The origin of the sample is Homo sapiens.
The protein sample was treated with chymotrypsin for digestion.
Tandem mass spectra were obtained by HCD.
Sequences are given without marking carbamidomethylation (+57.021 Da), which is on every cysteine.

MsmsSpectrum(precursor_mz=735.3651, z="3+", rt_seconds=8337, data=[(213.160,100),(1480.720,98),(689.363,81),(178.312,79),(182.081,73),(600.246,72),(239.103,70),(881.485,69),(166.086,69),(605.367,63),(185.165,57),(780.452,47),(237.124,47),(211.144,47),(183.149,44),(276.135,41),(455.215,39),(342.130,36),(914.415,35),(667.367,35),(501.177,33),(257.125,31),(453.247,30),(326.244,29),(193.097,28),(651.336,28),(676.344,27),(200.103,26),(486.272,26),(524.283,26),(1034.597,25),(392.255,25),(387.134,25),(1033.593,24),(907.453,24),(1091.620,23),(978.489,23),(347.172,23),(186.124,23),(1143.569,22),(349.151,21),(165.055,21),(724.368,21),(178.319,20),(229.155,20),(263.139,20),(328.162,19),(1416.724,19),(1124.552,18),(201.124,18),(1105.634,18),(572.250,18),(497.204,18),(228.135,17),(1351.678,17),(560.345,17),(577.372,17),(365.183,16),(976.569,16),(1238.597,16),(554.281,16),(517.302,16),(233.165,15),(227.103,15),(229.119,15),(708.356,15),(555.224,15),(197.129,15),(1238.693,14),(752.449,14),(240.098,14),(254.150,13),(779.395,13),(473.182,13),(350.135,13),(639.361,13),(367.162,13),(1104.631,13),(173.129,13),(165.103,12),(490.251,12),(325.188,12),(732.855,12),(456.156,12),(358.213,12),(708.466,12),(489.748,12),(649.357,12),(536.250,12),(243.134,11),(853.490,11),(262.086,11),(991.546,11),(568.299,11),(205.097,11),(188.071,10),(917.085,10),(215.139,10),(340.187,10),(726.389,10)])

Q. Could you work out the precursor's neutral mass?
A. Mass (neutral) 2203.073 Da, computed as (m/z − 1.00728) × 3.

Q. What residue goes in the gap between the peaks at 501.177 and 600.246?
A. The gap amounts to 99.069; the matching residue is valine (V) at residue mass 99.068.

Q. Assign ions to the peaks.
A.
y1 182.081
y2 239.103
y3 367.162
y6 724.368
b2 240.098
b3 387.134
b4 501.177
b5 600.246
b8 914.415
b10 1124.552
b11 1238.597
b12 1351.678
b12^2 676.344
b13 1480.720
y3-H2O 349.151
y3-NH3 350.135
y4-NH3 497.204
b5-CH4SO 536.250
b13-CH4SO 1416.724
a4 473.182
a5 572.250
PIN internal 325.188
LEP internal 340.187
PIF internal 358.213
PIFQ internal 486.272

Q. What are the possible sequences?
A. [-17.0265]-QQM[+15.9949]NVGTRPINLEPIFQGY
Confidence: secure, 99%

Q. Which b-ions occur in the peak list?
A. b2, b3, b4, b5, b8, b10, b11, b12 and b13.